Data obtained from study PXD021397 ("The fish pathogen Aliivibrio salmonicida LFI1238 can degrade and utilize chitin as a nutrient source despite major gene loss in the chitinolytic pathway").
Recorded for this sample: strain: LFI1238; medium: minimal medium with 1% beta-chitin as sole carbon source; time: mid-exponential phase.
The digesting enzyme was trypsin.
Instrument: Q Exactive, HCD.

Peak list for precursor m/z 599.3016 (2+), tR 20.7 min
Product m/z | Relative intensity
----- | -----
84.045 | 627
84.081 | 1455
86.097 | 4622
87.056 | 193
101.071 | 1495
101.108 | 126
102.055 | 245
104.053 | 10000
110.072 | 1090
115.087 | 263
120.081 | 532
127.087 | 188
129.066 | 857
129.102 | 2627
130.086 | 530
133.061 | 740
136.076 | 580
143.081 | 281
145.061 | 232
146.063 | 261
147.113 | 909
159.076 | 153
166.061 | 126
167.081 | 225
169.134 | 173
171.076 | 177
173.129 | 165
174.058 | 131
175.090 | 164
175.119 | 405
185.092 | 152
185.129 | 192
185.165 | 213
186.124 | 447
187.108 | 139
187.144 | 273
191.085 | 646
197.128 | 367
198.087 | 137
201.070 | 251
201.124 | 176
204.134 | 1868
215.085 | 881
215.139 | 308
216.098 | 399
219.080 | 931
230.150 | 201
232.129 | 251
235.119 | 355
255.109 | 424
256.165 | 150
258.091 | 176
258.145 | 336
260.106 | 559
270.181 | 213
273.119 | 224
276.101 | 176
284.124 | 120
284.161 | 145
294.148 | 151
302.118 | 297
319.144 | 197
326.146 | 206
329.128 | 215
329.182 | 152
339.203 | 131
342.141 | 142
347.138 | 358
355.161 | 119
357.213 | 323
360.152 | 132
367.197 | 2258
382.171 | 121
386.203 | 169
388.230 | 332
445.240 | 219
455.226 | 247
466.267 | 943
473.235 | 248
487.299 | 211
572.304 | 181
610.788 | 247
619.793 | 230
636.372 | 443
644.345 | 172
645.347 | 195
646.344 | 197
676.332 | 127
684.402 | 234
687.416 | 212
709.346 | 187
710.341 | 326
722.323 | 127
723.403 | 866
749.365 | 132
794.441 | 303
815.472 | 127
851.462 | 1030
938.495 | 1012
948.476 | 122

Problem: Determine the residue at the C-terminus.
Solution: Lysine, K.

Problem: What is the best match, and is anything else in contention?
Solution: GAMSGASGIVYGK
Probability correct: 0.99
Close rivals: none

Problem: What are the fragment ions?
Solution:
147.113  y1+
204.134  y2+
367.197  y3+
466.267  y4+
636.372  y6+
723.403  y7+
794.441  y8+
851.462  y9+
938.495  y10+
129.066  b2+
260.106  b3+
347.138  b4+
129.102  y1-H2O+
130.086  y1-NH3+
186.124  y2-H2O+
187.108  y2-NH3+
329.128  b4-H2O+
101.071  a2+
319.144  a4+
145.061  SG internal
159.076  AS internal
191.085  MS-CO internal
198.087  SGA-H2O internal
201.070  MS-H2O internal
216.098  SGA internal
219.080  MS internal
258.091  MSG-H2O internal
258.145  SGI internal
270.181  GIV internal
273.119  GASG internal
276.101  MSG internal
329.182  ASGI internal
357.213  SGIV internal
84.081  immonium K-NH3
86.097  immonium L/I
101.108  immonium K
104.053  immonium M
136.076  immonium Y

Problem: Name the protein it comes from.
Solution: Type IV pilus, mannose-sensitive hemagglutinin A (mshA, B6EM81), residues 47 to 59.

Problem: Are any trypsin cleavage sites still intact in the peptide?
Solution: None were missed.